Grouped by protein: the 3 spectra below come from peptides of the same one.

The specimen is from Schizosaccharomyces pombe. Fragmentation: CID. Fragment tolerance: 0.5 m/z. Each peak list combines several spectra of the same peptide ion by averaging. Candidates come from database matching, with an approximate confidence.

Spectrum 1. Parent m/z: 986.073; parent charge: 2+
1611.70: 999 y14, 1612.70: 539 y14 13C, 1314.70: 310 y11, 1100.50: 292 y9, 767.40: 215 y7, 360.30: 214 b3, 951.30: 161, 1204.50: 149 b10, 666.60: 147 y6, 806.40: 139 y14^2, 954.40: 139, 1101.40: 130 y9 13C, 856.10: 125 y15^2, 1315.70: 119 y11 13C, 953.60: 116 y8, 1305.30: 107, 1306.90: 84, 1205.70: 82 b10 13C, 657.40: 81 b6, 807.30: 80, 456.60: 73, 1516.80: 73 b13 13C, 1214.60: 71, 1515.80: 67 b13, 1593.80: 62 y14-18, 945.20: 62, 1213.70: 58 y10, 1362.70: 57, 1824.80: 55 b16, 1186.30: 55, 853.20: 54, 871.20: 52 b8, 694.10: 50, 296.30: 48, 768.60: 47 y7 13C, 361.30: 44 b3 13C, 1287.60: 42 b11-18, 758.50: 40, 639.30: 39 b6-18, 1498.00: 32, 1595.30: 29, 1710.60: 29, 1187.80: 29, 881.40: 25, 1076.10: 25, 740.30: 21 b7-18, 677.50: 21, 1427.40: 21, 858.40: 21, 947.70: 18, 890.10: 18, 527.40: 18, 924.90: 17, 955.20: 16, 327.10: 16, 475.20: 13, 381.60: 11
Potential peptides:
* M(+15.99)LVPSITIFWTPLPLVK (99%)

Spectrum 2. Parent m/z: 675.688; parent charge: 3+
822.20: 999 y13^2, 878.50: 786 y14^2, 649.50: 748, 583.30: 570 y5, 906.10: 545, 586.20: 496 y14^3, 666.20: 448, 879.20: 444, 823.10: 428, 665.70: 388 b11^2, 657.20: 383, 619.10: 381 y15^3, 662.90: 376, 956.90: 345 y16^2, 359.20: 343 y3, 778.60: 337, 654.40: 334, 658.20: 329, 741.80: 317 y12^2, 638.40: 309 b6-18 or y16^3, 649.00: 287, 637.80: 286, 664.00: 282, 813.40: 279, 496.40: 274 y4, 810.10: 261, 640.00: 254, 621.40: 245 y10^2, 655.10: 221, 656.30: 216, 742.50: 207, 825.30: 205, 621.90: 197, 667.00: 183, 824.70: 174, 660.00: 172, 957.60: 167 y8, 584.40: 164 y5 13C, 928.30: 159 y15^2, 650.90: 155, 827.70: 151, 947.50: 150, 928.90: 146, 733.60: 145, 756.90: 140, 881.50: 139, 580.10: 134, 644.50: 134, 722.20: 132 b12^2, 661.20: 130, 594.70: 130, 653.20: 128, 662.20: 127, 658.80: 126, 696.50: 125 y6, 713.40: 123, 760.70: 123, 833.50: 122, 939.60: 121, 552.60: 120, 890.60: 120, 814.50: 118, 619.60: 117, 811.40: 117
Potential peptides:
* LGVLC(+57.02)LQHFFNISHPSR (99%)

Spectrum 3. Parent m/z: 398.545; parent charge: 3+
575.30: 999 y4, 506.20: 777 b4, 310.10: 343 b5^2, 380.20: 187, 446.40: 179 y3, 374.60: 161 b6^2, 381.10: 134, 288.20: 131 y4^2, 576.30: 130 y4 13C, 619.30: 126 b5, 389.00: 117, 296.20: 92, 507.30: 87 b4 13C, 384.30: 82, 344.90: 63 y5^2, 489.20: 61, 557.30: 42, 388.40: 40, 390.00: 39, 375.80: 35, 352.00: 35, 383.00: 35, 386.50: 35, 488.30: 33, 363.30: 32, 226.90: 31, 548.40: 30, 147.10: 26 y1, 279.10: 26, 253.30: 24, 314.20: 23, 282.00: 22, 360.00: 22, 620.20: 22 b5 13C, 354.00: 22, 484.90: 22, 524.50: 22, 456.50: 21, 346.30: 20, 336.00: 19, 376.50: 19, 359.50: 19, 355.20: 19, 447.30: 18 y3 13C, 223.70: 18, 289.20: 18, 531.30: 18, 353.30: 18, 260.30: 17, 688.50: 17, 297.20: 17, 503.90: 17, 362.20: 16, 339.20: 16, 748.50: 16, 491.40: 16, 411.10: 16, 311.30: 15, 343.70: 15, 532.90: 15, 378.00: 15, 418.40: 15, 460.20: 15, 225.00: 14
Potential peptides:
* KDDFIEWIK (99%)

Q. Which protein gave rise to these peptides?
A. IMP-specific 5'-nucleotidase 1 (isn1, O14349).

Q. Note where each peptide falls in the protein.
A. KDDFIEWIK (16-24), MLVPSITIFWTPLPLVK (84-100), LGVLCLQHFFNISHPSR (343-359).

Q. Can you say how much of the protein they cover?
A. The protein has 405 residues and they cover 43 of them (11%).